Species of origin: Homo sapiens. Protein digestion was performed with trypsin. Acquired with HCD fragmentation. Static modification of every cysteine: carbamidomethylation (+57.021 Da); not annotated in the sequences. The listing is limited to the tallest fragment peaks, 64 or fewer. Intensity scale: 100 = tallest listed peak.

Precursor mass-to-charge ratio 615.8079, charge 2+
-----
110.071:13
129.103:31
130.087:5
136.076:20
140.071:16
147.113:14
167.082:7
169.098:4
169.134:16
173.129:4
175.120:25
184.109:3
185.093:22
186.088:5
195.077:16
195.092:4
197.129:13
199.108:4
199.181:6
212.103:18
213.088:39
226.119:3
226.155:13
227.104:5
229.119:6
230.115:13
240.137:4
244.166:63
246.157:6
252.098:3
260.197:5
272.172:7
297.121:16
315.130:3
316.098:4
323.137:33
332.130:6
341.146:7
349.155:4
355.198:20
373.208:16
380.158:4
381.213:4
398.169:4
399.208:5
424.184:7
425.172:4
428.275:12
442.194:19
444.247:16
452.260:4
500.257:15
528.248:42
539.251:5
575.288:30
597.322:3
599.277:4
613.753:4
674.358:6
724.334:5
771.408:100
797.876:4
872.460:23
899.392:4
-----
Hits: {"ETQTPVMAQ(deam)PK": "confident"}
Calculated mass: 1229.5962 Da
Matched intensity: 63%
Cleavages seen: 8 of 10
Protein: Cytoplasmic dynein 1 intermediate chain 2 (DYNC1I2, Q13409)
Residues: 159-169
Taxon: Homo sapiens
Stretches of unproven order: E1-Q3
Ion assignments: y7 at 771.408; y2 at 244.166; internal PVMAQ(deam) at 528.248; b2-H2O at 213.088; y1-H2O at 129.103; y5 at 575.288; y8 at 872.460; y3-H2O at 355.198; b4-H2O at 442.194; internal TQ-H2O at 212.103; internal PV-CO at 169.134; y4 at 444.247; y3 at 373.208; y1 at 147.113; internal PV at 197.129; y2-H2O at 226.155; internal TQ at 230.115; b3-H2O at 341.146; y6 at 674.358; internal MAQ(deam) at 332.130; internal PVMA at 399.208; b5-H2O at 539.251; y1-NH3 at 130.087; internal Q(deam)P at 227.104; internal TP at 199.108